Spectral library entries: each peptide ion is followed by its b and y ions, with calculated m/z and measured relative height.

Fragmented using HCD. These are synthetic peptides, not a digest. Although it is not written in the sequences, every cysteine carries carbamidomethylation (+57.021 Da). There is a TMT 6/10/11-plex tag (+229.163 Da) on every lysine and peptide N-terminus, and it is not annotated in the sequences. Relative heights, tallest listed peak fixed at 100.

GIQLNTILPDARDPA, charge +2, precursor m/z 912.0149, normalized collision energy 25
[187.108,3] y2, [287.192,2] b1, [400.276,8] b2, [528.334,8] b3, [529.273,81] y5, [641.418,5] b4, [644.300,2] y6, [741.353,19] y7, [755.461,5] b5, [761.451,10] b12²⁺,
[818.965,100] b13²⁺, [854.437,8] y8, [856.509,6] b6, [867.491,6] b14²⁺, [969.593,12] b7, [1068.568,3] y10, [1082.677,18] b8, [1182.611,5] y11, [1294.757,33] b10, [1423.754,3] y13

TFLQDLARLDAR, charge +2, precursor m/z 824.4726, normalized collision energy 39
[175.119,37] y1, [246.156,100] y2, [331.218,33] b1, [361.183,4] y3, [407.748,3] y7²⁺, [474.267,7] y4, [478.286,37] b2, [587.843,6] b8²⁺, [591.370,21] b3, [644.385,1] b9²⁺,
[701.405,3] y6, [701.898,10] b10²⁺, [719.429,12] b4, [737.417,4] b11²⁺, [814.489,8] y7, [834.456,55] b5, [929.516,2] y8, [947.540,10] b6, [1018.577,8] b7, [1174.678,4] b8,
[1287.762,1] b9, [1402.789,16] b10

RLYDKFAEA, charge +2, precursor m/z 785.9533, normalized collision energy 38
[386.271,44] b1, [389.226,3] b4²⁺, [499.355,7] b2, [567.855,24] b5²⁺, [641.390,31] b6²⁺, [662.419,14] b3, [676.908,42] b7²⁺, [741.429,69] b8²⁺, [794.461,100] y5, [909.488,9] y6,
[1072.551,9] y7, [1185.635,16] y8

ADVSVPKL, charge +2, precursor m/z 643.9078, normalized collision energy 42
[301.207,17] b1, [416.234,74] b2, [489.360,6] y2, [515.303,22] b3, [578.361,6] b7²⁺, [586.413,100] y3, [602.335,65] b4, [685.481,7] y4, [701.403,27] b5, [772.513,6] y5,
[871.581,4] y6, [986.608,2] y7

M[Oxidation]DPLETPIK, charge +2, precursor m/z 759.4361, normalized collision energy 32
[376.276,32] y1, [377.206,11] b1, [489.360,2] y2, [492.233,47] b2, [513.823,2] y7²⁺, [586.413,50] y3, [687.460,32] y4, [702.369,3] b4, [816.503,9] y5, [831.412,10] b5,
[929.587,3] y6, [932.460,9] b6, [1026.640,100] y7, [1141.667,12] y8, [1142.596,7] b8

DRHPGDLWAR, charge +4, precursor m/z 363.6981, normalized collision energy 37
[175.119,40] y1, [213.457,2] b3³⁺, [246.156,65] y2, [251.153,13] b2²⁺, [264.815,2] b5³⁺, [303.158,5] b6³⁺, [319.682,29] b3²⁺, [345.197,11] b1, [368.209,4] b4²⁺, [396.719,16] b5²⁺,
[432.235,33] y3, [454.233,100] b6²⁺, [501.298,18] b2, [510.775,1] b7²⁺, [545.319,4] y4, [638.357,2] b3, [660.346,1] y5, [717.368,3] y6

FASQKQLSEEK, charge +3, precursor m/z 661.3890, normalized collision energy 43
[376.276,94] y1, [377.239,100] b1, [448.276,56] b2, [505.318,51] y2, [510.816,40] b5²⁺, [535.308,32] b3, [574.845,45] b6²⁺, [631.387,14] b7²⁺, [634.361,24] y3, [660.400,9] y7²⁺,
[663.366,26] b4, [674.903,10] b8²⁺, [721.393,59] y4, [724.430,4] y8²⁺, [739.424,12] b9²⁺, [767.946,10] y9²⁺, [803.464,14] y10²⁺, [803.946,17] b10²⁺, [834.477,35] y5, [962.536,18] y6,
[1020.624,2] b5, [1148.683,5] b6

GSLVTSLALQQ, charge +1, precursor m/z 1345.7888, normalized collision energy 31
[275.135,3] y2, [287.192,3] b1, [374.224,8] b2, [487.308,26] b3, [586.376,44] b4, [687.424,34] b5, [774.456,49] b6, [887.540,55] b7, [958.577,100] b8, [1071.661,48] b9,
[1199.720,27] b10

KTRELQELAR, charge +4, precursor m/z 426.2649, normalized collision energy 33
[175.119,86] y1, [180.124,3] y3²⁺, [246.156,38] y2, [282.197,14] b3³⁺, [294.218,14] b1²⁺, [325.211,24] b4³⁺, [344.742,11] b2²⁺, [359.240,61] y3, [362.906,8] b5³⁺, [405.592,32] b6³⁺,
[448.606,100] b7³⁺, [486.301,45] b8³⁺, [487.313,7] b4²⁺, [488.283,62] y4, [507.788,3] y8²⁺, [509.980,41] b9³⁺, [543.855,18] b5²⁺, [558.312,5] y9²⁺, [607.885,5] b6²⁺, [616.341,16] y5,
[672.406,24] b7²⁺, [728.948,7] b8²⁺, [729.425,14] y6, [858.468,3] y7

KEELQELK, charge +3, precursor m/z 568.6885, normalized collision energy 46
[294.218,13] b1²⁺, [358.739,33] b2²⁺, [376.276,100] y1, [423.260,78] b3²⁺, [479.802,22] b4²⁺, [489.360,43] y2, [543.832,31] b5²⁺, [587.428,14] b1, [608.353,20] b6²⁺, [618.402,22] y3,
[716.471,12] b2, [746.461,16] y4, [845.513,26] b3, [859.545,8] y5, [958.597,10] b4, [988.588,5] y6, [1086.656,7] b5, [1117.630,4] y7, [1215.698,6] b6, [1328.783,3] b7

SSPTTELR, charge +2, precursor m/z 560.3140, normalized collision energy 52
[175.119,100] y1, [288.203,56] y2, [317.202,32] b1, [404.234,54] b2, [602.335,15] b4, [703.382,7] b5, [716.394,6] y6, [803.426,6] y7, [832.425,5] b6

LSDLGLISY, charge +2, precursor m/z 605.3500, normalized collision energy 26
[182.081,13] y1, [269.113,38] y2, [382.197,4] y3, [545.313,3] b3, [658.397,4] b4, [715.419,31] b5, [828.503,100] b6, [941.587,57] b7, [1028.619,6] b8